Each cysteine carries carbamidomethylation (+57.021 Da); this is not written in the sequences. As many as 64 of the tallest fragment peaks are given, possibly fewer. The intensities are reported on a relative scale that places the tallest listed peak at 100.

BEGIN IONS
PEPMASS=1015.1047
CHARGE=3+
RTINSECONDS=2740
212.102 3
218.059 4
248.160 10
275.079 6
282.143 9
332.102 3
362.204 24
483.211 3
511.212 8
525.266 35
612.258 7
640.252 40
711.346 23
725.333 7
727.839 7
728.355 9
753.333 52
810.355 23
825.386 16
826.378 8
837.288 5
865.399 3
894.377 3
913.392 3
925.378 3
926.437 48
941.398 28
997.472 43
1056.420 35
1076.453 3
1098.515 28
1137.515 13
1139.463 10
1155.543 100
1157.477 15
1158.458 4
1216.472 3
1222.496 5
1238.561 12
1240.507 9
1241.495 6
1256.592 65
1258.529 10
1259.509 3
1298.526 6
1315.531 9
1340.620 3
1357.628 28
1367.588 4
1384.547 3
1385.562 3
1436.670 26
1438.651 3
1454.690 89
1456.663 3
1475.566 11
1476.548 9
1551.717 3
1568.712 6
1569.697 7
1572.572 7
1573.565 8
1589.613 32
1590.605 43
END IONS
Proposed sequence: MNQHEIGMDTTGCNPTTGTATNWYNTK (prob. 0.99)
Modifications: only the fixed ones
Calculated mass: 3042.2906 Da
Bonds covered: 22 of 26
Protein match: Amidase domain-containing protein (SMACR_00188, A0A8S9A6J7)
Protein positions: 238-264
Taxon: Sordaria macrospora
Precursor neutral mass: 3042.292 Da
Order taken from the database: M1-H4, T26-K27
Fragment matches: 1155.543 (y10) | 1454.690 (y13) | 1256.592 (y11) | 753.333 (b6) | 926.437 (y7) | 1590.605 (b14 iso1) | 997.472 (y8) | 640.252 (b5) | 525.266 (y4) | 1056.420 (b9) | 1589.613 (b14) | 1357.628 (y12) | 1098.515 (y9) | 941.398 (b8) | 1436.670 (y13-H2O) | 362.204 (y3) | 711.346 (y5) | 810.355 (b7) | 825.386 (y6) | 1157.477 (b10) | 1137.515 (y10-H2O) | 1238.561 (y11-H2O) | 1475.566 (b13) | 1258.529 (b11) | 1139.463 (b10-H2O) | 248.160 (y2) | 1315.531 (b12) | 1240.507 (b11-H2O) | 511.212 (b4) | 1573.565 (b14-NH3 iso1) | 612.258 (a5) | 1572.572 (b14-NH3) | 727.839 (y13^2) | 275.079 (int(CN)) | 1298.526 (b12-NH3) | 1241.495 (b11-NH3) | 1568.712 (y14) | 218.059 (int(GC)) | 1158.458 (b22-NH3^2) | 1340.620 (y12-NH3) | 483.211 (a4) | 332.102 (int(GCN)) | 1551.717 (y14-NH3) | 212.102 (int(NP))

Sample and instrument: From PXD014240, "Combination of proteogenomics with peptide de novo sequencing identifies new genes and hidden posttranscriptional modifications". Sample origin: Sordaria macrospora. Experimental condition: strain: R19027 (wild type); genotype: wild type; genome: PRJNA391581; material: mycelium; time: 7 days; medium: BMM liquid medium; method: trypsin digestion, pH 8. Protease: trypsin.